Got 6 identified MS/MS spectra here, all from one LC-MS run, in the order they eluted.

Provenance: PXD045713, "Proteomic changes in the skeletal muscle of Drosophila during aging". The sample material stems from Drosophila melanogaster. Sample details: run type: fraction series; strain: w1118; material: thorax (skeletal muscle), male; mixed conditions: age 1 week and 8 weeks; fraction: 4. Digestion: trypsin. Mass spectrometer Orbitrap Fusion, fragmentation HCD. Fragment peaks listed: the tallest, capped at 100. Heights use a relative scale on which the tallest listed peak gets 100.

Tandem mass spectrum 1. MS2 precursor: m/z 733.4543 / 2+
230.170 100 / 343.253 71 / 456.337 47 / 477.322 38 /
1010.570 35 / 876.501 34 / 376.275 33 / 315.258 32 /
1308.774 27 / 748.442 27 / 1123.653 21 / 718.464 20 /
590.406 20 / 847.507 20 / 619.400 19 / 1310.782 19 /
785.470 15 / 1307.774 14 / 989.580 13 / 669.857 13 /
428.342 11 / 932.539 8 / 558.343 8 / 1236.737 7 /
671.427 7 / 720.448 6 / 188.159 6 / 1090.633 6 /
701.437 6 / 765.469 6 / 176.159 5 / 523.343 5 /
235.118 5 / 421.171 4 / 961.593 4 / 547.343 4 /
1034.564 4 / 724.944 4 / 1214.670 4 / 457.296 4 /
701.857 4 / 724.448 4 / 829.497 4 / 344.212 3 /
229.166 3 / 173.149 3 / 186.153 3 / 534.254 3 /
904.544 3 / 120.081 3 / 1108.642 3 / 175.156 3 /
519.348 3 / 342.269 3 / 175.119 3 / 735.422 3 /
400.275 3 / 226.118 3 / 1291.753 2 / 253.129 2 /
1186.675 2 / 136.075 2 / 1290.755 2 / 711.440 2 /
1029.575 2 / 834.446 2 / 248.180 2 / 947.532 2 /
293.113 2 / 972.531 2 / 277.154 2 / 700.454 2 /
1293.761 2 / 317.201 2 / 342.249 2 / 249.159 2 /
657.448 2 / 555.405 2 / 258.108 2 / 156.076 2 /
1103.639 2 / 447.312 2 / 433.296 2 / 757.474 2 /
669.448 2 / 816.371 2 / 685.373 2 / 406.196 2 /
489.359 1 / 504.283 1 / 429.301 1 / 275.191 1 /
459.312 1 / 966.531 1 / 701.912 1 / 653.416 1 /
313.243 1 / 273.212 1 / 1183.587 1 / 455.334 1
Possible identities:
  (+229.16)-LIYEQITK(+229.16) 99%
Peak annotations: 376.28 y1, 477.32 y2, 590.41 y3, 718.46 y4, 847.51 y5, 1010.57 y6, 1123.65 y7, 343.25 b1, 456.34 b2, 619.40 b3, 748.44 b4, 876.50 b5, 989.58 b6, 1090.63 b7, 459.31 y2-H2O, 700.45 y4-H2O, 701.44 y4-NH3, 829.50 y5-H2O, 315.26 a1, 428.34 a2, 720.45 a4, 961.59 a6, 724.45 precursor-H2O^2+, 724.94 precursor-NH3^2+, 249.16 int. IY-CO, 258.11 int. EQ, 277.15 int. IY, 293.11 int. YE, 406.20 int. IYE, 421.17 int. YEQ, 534.25 int. IYEQ, 136.08 imm. Y, 230.17 tag ion
Looks chimeric with: (+229.16)-ILVNESGSHSLMITNVTR (3+), giving 175.12 y1, 555.41 b3, 669.45 b4, 834.45 y7, 947.53 y8, 1029.58 b8, 1034.56 y9

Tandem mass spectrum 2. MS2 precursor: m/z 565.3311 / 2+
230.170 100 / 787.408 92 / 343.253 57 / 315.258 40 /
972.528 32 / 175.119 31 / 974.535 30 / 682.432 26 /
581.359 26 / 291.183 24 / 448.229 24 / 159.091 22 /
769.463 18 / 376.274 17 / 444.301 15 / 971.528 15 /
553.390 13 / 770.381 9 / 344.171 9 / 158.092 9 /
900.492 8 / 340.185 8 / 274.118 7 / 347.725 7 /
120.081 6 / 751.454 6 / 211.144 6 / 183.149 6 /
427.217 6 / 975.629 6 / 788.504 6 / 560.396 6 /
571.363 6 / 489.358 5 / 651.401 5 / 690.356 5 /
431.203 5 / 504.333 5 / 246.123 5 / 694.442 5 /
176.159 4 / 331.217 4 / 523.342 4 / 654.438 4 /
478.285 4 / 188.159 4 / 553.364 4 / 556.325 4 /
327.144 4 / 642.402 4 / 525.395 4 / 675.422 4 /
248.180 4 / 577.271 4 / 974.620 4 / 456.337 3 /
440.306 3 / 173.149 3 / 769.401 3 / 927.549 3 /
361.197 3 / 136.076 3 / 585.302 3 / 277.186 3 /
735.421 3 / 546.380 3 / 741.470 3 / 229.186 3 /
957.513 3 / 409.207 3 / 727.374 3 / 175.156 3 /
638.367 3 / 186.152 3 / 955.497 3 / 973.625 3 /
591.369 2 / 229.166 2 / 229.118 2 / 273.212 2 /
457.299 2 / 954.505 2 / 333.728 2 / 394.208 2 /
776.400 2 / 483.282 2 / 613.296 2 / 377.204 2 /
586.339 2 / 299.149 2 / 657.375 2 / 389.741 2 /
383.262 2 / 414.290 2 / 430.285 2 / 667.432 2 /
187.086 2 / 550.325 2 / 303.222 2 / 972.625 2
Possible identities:
  (+229.16)-LPLESWR 99%
Peak annotations: 175.12 y1, 361.20 y2, 448.23 y3, 577.27 y4, 690.36 y5, 787.41 y6, 394.21 y6^2+, 343.25 b1, 440.31 b2, 553.39 b3, 682.43 b4, 769.46 b5, 158.09 y1-NH3, 344.17 y2-NH3, 431.20 y3-NH3, 769.40 y6-H2O, 770.38 y6-NH3, 751.45 b5-H2O, 315.26 a1, 525.40 a3, 654.44 a4, 741.47 a5, 556.33 precursor-H2O^2+, 183.15 int. PL-CO, 211.14 int. PL, 246.12 int. SW-CO, 274.12 int. SW, 340.19 int. PLE, 427.22 int. PLES, 613.30 int. PLESW, 159.09 imm. W, 230.17 tag ion

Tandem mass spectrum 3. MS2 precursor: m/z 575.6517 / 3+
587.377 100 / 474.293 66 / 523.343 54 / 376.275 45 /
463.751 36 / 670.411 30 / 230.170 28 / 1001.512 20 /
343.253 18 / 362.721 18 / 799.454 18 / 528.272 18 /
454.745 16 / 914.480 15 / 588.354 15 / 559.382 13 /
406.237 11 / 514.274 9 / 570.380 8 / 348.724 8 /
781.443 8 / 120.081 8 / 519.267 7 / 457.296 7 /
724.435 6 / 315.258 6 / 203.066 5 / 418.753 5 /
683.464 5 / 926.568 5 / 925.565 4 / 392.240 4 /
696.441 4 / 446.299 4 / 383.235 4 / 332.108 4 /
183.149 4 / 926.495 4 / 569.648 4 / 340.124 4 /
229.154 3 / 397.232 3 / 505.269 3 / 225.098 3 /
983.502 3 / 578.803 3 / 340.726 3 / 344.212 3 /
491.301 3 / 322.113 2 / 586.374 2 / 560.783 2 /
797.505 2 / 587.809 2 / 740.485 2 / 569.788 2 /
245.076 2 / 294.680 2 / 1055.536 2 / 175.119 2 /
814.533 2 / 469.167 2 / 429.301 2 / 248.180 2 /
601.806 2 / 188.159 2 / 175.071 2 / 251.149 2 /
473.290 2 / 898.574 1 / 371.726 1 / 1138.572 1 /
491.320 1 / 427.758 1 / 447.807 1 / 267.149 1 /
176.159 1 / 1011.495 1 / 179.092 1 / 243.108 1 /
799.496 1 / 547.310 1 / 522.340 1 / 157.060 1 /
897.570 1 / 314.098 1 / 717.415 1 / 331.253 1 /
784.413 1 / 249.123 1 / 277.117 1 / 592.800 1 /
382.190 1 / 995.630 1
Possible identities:
  (+229.16)-IMLHSDEFFK(+229.16) 99%
Peak annotations: 376.28 y1, 523.34 y2, 670.41 y3, 799.45 y4, 914.48 y5, 1001.51 y6, 1138.57 y7, 569.79 y7^2+, 343.25 b1, 474.29 b2, 587.38 b3, 724.44 b4, 362.72 b4^2+, 406.24 b5^2+, 926.50 b6, 463.75 b6^2+, 1055.54 b7, 528.27 b7^2+, 601.81 b8^2+, 781.44 y4-H2O, 983.50 y6-H2O, 560.78 y7-H2O^2+, 397.23 b5-H2O^2+, 454.75 b6-H2O^2+, 519.27 b7-H2O^2+, 592.80 b8-H2O^2+, 315.26 a1, 446.30 a2, 559.38 a3, 696.44 a4, 569.65 precursor-H2O^3+, 175.07 int. SD-CO, 203.07 int. SD, 225.10 int. HS, 245.08 int. DE, 249.12 int. EF-CO, 251.15 int. LH, 277.12 int. EF, 314.10 int. SDE-H2O, 322.11 int. HSD-H2O, 332.11 int. SDE, 340.12 int. HSD, 382.19 int. MLH, 469.17 int. HSDE, 120.08 imm. F, 230.17 tag ion

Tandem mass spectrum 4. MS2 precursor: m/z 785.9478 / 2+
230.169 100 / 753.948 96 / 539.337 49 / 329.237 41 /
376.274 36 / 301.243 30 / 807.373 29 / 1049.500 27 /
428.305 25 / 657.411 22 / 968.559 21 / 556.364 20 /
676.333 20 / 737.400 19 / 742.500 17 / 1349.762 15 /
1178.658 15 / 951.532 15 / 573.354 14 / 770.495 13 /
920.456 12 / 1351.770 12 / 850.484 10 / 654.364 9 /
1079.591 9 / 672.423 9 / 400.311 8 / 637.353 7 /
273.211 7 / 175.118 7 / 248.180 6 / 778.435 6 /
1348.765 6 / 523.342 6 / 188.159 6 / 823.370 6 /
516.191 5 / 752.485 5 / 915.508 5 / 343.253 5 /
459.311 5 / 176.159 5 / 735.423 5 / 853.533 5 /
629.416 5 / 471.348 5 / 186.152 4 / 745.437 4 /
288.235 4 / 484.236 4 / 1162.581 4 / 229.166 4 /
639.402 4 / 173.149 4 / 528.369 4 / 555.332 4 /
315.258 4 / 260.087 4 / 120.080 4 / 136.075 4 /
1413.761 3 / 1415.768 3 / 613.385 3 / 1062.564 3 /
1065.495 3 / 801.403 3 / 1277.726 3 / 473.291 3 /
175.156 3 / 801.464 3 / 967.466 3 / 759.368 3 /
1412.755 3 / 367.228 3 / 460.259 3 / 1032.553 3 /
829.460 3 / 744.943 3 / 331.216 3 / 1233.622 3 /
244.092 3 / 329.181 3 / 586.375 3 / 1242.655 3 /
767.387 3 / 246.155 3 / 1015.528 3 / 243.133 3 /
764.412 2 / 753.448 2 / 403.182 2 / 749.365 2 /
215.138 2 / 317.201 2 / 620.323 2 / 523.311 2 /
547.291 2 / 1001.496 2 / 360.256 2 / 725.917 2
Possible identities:
  (+229.16)-VVQTIM(+15.99)DYK(+229.16) 99%
Peak annotations: 376.27 y1, 539.34 y2, 654.36 y3, 801.40 y4, 1015.53 y6, 1242.66 y8, 329.24 b1, 428.31 b2, 556.36 b3, 657.41 b4, 770.50 b5, 1032.55 b7, 737.40 y4-CH4SO, 850.48 y5-CH4SO, 951.53 y6-CH4SO, 1079.59 y7-CH4SO, 1178.66 y8-CH4SO, 639.40 b4-H2O, 752.49 b5-H2O, 853.53 b6-CH4SO, 968.56 b7-CH4SO, 301.24 a1, 400.31 a2, 528.37 a3, 629.42 a4, 742.50 a5, 753.95 precursor-CH4SO^2+, 329.18 int. VQT, 136.08 imm. Y, 230.17 tag ion

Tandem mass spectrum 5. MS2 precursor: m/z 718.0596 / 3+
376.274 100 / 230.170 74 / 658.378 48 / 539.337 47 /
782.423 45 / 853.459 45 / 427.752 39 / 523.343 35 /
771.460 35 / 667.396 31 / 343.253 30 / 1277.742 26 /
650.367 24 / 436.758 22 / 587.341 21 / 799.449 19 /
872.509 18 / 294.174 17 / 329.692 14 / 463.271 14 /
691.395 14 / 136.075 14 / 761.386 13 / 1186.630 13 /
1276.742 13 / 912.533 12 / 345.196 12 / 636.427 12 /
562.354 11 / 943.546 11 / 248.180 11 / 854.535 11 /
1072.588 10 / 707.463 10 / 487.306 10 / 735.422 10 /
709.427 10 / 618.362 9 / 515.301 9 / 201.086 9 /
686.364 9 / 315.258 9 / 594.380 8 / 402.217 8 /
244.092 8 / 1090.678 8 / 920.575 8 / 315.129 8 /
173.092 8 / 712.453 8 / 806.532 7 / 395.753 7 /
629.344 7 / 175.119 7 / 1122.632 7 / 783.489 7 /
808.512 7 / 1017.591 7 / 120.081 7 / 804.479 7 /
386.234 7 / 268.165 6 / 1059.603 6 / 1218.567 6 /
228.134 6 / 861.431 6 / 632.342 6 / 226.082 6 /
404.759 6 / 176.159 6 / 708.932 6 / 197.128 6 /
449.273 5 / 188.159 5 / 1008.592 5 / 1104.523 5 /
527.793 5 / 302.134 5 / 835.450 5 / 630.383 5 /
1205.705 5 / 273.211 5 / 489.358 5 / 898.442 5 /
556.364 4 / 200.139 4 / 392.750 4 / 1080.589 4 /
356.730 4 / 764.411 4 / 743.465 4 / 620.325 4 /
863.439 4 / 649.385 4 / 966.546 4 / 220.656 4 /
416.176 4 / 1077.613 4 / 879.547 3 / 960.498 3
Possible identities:
  (+229.16)-LPM(+15.99)ALTAENLADQYK(+229.16) 99%
Peak annotations: 376.27 y1, 539.34 y2, 667.40 y3, 782.42 y4, 853.46 y5, 966.55 y6, 1080.59 y7, 343.25 b1, 587.34 b3, 658.38 b4, 771.46 b5, 872.51 b6, 943.55 b7, 1072.59 b8, 1186.63 b9, 649.39 y3-H2O, 650.37 y3-NH3, 764.41 y4-H2O, 835.45 y5-H2O, 523.34 b3-CH4SO, 594.38 b4-CH4SO, 707.46 b5-CH4SO, 808.51 b6-CH4SO, 879.55 b7-CH4SO, 1008.59 b8-CH4SO, 1122.63 b9-CH4SO, 315.26 a1, 630.38 a4, 743.47 a5, 173.09 int. TA, 200.14 int. NL-CO, 201.09 int. AE, 226.08 int. EN-H2O, 228.13 int. NL, 244.09 int. EN, 302.13 int. TAE, 315.13 int. AEN, 416.18 int. TAEN, 136.08 imm. Y, 230.17 tag ion

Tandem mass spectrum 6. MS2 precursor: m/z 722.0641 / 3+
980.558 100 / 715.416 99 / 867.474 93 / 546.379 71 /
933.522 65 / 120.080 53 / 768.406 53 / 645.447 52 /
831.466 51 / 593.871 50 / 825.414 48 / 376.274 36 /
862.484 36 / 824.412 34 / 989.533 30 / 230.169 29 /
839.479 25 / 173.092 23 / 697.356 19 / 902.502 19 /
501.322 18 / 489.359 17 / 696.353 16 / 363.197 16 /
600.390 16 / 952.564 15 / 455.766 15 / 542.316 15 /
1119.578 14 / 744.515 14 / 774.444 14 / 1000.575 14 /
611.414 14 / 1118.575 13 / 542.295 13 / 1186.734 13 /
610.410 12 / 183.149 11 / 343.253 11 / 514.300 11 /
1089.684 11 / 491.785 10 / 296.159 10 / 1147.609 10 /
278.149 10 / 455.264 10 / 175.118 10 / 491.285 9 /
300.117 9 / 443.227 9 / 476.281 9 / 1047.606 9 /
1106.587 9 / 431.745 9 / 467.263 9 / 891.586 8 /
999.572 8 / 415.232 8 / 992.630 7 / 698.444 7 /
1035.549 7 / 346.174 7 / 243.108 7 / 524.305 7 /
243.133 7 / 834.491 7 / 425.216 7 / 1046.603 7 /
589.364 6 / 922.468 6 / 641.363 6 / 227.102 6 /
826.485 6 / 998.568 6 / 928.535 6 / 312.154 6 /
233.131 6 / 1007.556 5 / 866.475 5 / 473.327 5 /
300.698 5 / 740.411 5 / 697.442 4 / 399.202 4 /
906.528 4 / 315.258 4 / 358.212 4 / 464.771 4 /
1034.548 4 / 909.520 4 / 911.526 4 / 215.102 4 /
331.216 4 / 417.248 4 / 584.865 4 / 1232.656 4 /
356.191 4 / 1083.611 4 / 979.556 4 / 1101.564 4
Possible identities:
  (+229.16)-TGLVDFALESAGGQILSTR 99%
Peak annotations: 175.12 y1, 363.20 y3, 476.28 y4, 589.36 y5, 774.44 y7, 831.47 y8, 902.50 y9, 989.53 y10, 1118.58 y11, 331.22 b1, 501.32 b3, 600.39 b4, 715.42 b5, 862.48 b6, 933.52 b7, 1046.60 b8, 346.17 y3-NH3, 473.33 a3, 834.49 a6, 243.11 int. GGQ, 356.19 int. GGQI, 120.08 imm. F, 230.17 tag ion, 1119.58 y11 iso1